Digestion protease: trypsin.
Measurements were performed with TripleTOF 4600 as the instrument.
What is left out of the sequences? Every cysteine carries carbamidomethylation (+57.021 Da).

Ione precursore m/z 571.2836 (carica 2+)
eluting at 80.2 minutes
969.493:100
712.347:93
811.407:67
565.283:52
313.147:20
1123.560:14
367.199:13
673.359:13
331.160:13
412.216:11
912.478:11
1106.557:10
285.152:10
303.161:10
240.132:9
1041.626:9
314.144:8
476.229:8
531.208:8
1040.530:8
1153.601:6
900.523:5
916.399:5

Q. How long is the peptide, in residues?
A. 11 residues long.

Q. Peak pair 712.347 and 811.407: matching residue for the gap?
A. The spacing of 99.060 matches valine (V), whose residue mass is 99.068.

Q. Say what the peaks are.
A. 565.283 y(5), 712.347 y(6), 811.407 y(7), 912.478 y(8), 969.493 y(9), 1040.530 y(10), 331.160 b(4), 476.229 y(9)-H2O²⁺, 313.147 b(4)-H2O, 412.216 b(5)-H2O

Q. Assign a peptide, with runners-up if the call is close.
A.
1. TAGTVFGEGFR (99%)